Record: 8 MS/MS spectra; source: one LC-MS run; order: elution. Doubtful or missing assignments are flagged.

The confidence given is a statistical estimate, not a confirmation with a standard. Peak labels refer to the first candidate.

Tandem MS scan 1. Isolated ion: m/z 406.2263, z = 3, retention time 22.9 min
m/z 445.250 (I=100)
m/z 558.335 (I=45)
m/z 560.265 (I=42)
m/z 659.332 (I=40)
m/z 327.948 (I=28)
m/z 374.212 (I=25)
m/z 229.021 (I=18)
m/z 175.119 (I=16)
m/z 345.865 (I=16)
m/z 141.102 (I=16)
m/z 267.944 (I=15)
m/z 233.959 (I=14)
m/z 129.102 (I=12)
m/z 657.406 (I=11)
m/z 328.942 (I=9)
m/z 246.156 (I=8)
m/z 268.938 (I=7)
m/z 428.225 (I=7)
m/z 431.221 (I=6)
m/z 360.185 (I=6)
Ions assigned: y1 at 175.12, y2 at 246.16, y3 at 374.21, y4 at 445.25, y5 at 558.34, y6 at 657.41, b3 at 360.19, b4 at 431.22, b5 at 560.27, b6 at 659.33, y4-NH3 at 428.23
Best match: (+57.02)-KSSAEVIAQAR
Estimated probability: 50%
Also possible: K(+57.02)SSAEVIAQAR (15%); anything else (35%)
Measured neutral mass: 1215.657 Da

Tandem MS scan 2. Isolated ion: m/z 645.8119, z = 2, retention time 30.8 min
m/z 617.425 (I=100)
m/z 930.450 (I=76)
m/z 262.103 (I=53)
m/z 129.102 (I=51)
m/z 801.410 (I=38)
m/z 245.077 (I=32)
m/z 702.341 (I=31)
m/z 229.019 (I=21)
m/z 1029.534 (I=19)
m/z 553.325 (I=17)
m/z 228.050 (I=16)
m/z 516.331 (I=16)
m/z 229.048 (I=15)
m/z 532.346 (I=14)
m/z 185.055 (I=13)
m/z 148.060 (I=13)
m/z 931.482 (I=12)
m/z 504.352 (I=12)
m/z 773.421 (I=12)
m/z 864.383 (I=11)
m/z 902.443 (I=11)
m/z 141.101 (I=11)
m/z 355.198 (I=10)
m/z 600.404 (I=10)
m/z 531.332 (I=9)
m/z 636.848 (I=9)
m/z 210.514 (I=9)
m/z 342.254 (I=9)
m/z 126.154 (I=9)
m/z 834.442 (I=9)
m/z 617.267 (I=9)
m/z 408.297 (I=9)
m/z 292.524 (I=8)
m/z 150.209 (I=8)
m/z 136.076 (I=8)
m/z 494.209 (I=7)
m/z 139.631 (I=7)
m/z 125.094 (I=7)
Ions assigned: y1 at 148.06, y2 at 262.10, b7 at 702.34, b8 at 801.41, b9 at 930.45, y2-NH3 at 245.08
Best match: KVGGTSD(+57.02)VEVNE
Estimated probability: 35%
Also possible: anything else (65%)
Measured neutral mass: 1289.609 Da

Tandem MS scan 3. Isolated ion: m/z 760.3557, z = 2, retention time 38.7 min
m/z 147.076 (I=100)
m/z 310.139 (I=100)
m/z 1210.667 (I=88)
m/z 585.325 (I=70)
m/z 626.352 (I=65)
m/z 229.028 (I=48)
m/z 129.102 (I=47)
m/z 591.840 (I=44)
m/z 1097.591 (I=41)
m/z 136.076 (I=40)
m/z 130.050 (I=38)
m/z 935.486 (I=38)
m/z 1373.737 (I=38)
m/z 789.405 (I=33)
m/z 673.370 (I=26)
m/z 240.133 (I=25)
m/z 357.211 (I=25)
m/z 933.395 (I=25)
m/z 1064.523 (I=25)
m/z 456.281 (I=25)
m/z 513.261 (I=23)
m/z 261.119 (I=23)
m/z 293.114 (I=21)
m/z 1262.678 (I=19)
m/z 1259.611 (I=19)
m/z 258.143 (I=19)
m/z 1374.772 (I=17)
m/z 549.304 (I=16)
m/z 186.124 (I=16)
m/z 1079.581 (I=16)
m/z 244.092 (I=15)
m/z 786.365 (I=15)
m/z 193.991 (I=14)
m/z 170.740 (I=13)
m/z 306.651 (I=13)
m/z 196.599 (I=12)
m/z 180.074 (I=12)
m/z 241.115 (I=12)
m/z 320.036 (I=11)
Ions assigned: y2 at 261.12, b2 at 258.14, b3 at 357.21, b6 at 786.37, b7 at 933.40, b10 at 1259.61, y2-NH3 at 244.09, b2-H2O at 240.13, b2-NH3 at 241.12
Best match: KEVD(+57.02)EQM(+15.99)LNVQN
Estimated probability: 20%
Also possible: KEVDE(+57.02)QM(+15.99)LNVQN (20%); anything else (60%)
Measured neutral mass: 1518.697 Da

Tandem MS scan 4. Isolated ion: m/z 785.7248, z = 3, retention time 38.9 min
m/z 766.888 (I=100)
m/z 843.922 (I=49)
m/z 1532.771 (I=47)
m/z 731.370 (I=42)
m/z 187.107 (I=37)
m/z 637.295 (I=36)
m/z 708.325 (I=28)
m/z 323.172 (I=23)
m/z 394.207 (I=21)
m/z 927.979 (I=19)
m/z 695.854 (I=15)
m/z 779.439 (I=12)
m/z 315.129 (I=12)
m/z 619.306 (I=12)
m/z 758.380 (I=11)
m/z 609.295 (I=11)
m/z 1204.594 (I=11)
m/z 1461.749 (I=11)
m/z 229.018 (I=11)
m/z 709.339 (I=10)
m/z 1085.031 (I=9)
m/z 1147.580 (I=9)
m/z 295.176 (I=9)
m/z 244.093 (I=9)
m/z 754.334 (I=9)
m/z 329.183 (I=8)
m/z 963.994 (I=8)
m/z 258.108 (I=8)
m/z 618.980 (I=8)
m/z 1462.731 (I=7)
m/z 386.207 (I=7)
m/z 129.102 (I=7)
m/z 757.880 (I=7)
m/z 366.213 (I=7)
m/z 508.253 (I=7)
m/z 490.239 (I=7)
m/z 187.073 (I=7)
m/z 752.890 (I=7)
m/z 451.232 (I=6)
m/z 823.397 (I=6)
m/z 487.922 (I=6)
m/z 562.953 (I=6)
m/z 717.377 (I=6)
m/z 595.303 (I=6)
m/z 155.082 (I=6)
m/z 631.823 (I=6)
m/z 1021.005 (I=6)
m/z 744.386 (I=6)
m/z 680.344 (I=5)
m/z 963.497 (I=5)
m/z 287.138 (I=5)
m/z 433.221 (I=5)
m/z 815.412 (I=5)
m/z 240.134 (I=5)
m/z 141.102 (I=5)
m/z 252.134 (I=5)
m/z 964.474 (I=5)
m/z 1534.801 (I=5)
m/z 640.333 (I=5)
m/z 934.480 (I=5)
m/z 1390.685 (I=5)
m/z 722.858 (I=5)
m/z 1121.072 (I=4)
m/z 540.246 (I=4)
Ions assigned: y2 at 187.11, y10 at 823.40, b3 at 329.18, b7 at 779.44, b11^2 at 631.82, b12 at 1390.69, b12^2 at 695.85, b13 at 1461.75, b13^2 at 731.37, b14 at 1532.77, b14^2 at 766.89, b15^2 at 815.41, b16^2 at 843.92, b18^2 at 927.98, b19^2 at 963.50, b22^2 at 1085.03, y9-H2O at 708.33, b13-NH3^2 at 722.86, b14-H2O^2 at 757.88, b14-NH3^2 at 758.38, internal-PG at 155.08, internal-GE at 187.07, internal-AAP at 240.13, internal-GGE at 244.09, internal-PGP at 252.13, internal-EQ at 258.11, internal-AGGE at 315.13, internal-APGP at 323.17, internal-PGPAA at 394.21, internal-PGPAAG at 451.23, b19^2 13C at 963.99
Best match: KAEPPK(+57.02)APEQEQAAPGPAAGGEAP
Estimated probability: 20%
Also possible: KAE(+57.02)PPKAPEQEQAAPGPAAGGEAP (10%); K(+57.02)AEPPKAPEQEQAAPGPAAGGEAP (5%); anything else (65%)
Measured neutral mass: 2354.153 Da

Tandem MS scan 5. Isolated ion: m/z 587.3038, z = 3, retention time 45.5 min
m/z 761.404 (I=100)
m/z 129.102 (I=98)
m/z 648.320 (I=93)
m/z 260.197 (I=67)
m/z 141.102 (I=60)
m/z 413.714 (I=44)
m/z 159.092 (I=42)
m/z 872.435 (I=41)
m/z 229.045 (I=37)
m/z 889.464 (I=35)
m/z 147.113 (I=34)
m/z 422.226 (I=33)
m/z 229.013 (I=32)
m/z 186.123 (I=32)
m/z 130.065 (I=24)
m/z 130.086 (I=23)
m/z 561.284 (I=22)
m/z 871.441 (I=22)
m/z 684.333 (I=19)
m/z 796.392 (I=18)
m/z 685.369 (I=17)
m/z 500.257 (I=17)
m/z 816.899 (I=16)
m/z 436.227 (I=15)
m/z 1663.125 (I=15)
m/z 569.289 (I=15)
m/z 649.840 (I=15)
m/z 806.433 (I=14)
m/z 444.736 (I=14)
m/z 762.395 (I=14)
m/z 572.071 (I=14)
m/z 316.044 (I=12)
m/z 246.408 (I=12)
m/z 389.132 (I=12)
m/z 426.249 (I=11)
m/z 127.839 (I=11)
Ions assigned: y1 at 147.11, y2 at 260.20, y5 at 561.28, y6 at 648.32, y7 at 761.40, y8 at 889.46, b1 at 186.12, b5 at 685.37, b6 at 871.44, b6^2 at 436.23, b7^2 at 500.26, y1-H2O at 129.10, y1-NH3 at 130.09, y8-NH3 at 872.44, b11-H2O^2 at 684.33, internal-SADD at 389.13, immonium W at 159.09
Best match: (+57.02)-KEKNQWQLSADDLK
Estimated probability: 60%
Also possible: K(+57.02)EKNQWQLSADDLK (15%); anything else (25%)
Measured neutral mass: 1758.890 Da

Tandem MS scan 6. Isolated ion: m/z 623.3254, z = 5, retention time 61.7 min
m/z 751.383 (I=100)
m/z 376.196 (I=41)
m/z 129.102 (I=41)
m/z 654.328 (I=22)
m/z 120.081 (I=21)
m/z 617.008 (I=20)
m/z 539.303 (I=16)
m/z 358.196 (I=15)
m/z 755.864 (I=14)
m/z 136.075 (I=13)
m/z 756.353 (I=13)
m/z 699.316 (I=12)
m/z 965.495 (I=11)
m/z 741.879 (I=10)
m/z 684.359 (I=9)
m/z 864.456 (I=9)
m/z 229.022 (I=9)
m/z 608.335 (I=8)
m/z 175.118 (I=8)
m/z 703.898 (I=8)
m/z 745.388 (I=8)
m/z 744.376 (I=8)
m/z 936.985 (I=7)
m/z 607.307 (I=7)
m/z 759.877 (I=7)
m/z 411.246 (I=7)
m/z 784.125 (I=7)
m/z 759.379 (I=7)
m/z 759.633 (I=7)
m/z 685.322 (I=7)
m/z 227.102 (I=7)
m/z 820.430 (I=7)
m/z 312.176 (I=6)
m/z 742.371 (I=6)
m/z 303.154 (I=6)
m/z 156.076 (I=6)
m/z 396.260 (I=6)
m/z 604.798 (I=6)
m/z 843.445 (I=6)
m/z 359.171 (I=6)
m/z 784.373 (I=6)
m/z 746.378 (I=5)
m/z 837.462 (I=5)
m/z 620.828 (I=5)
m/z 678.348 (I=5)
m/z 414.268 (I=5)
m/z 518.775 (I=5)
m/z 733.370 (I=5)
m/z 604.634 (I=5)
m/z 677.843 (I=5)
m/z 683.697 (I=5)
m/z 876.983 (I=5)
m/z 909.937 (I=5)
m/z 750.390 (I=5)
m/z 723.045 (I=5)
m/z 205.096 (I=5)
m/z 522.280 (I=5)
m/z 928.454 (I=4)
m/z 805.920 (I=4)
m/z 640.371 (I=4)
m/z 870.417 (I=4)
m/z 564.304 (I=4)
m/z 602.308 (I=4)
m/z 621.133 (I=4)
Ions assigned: y1 at 175.12, y2 at 312.18, y3 at 411.25, y4 at 539.30, y5 at 654.33, y6 at 751.38, y6^2 at 376.20, y7 at 864.46, y9^2 at 518.78, y11^2 at 620.83, b4 at 414.27, b6 at 640.37, b12^2 at 677.84, b14^2 at 805.92, b16^2 at 936.99, b17^2 at 965.50, b20^3 at 750.39, b22^3 at 820.43, y4-NH3 at 522.28, b4-H2O at 396.26, b13-NH3^2 at 733.37, internal-GF at 205.10, internal-PE at 227.10, immonium F at 120.08, immonium Y at 136.08, b12^2 13C at 678.35
Best match: KLATPEDKQDIDKQYVGFATLPN(+0.98)QVHR
Estimated probability: 98%
PTMs: deamidation on N23
Calculated mass: 3111.5989 Da
Protein match: Septin-5 (SEPTIN5, Q99719)
Taxon: Homo sapiens
Measured neutral mass: 3111.591 Da

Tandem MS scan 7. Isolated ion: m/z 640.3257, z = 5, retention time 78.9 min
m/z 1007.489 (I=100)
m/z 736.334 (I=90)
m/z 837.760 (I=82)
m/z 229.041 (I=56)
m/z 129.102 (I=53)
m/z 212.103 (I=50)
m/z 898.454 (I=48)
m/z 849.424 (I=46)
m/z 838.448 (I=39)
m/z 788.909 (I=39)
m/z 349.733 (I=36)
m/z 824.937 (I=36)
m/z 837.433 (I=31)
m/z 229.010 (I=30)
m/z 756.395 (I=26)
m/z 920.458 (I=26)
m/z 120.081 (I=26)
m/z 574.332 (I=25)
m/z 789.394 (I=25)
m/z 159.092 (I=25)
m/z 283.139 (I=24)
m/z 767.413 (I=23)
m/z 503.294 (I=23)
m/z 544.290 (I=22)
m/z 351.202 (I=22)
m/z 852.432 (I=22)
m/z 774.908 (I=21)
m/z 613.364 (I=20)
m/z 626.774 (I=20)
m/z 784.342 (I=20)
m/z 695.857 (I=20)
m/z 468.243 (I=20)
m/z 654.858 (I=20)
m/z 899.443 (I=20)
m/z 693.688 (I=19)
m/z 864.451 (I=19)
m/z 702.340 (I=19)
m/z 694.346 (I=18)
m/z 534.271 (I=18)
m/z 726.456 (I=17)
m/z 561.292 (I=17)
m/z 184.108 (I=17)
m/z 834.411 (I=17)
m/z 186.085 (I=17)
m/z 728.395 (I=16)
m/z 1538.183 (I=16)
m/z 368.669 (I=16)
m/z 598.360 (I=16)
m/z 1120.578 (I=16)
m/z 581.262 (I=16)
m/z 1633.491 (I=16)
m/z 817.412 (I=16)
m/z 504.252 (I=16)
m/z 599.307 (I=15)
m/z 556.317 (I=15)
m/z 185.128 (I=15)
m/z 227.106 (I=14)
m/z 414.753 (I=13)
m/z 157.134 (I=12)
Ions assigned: y4 at 534.27, y6 at 736.33, y6^2 at 368.67, y7 at 849.42, y8 at 920.46, y9 at 1007.49, y9^2 at 504.25, y10 at 1120.58, y13^3 at 468.24, b2^2 at 129.10, b6 at 613.36, b7 at 726.46, b11^2 at 556.32, b15^2 at 767.41, b16^2 at 824.94, b17^2 at 898.45, b17^3 at 599.31, internal-PNA at 283.14
Best match: KKVADALTNAVAHVDDM(+15.99)PNALSALSDLH(+57.02)AH
Estimated probability: 20%
Also possible: KKVADALTNAVAHVDDM(+15.99)PNALSALSDLHAH(+57.02) (20%); anything else (60%)
Measured neutral mass: 3196.592 Da

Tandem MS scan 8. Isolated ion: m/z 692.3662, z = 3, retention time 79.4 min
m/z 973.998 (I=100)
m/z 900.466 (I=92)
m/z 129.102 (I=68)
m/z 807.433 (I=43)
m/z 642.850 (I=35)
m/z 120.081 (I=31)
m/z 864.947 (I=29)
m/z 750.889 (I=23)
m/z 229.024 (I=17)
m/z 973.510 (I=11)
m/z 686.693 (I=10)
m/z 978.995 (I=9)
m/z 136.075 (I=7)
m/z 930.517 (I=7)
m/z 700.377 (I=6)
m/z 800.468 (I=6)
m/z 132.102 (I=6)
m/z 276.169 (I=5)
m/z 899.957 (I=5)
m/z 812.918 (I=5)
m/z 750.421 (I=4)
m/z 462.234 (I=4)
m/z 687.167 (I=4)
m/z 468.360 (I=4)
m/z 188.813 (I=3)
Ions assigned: y7 at 800.47, y12^2 at 642.85, y13^2 at 700.38, y14^2 at 750.89, y15^2 at 807.43, y16^2 at 864.95, y17^2 at 900.47, y18^2 at 974.00, b2 at 276.17, b4 at 462.23, p-NH3^3 at 686.69, immonium F at 120.08
Best match: KFADLTDAAARN(+0.98)AELLRQA
Estimated probability: 80%
Also possible: KFADLTDAAARNAELLRQ(+0.98)A (5%); anything else (15%)
Protein match: Glial fibrillary acidic protein (GFAP, P14136)
Taxon: Homo sapiens
Measured neutral mass: 2074.077 Da

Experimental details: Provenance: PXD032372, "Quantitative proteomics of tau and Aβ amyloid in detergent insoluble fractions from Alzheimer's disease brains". Material from Homo sapiens was analysed. Sample details: material: frontal cortex; clinical group: Alzheimer's disease. Cleavage enzyme: Lys-N. Spectra from Orbitrap Eclipse, fragmentation method HCD.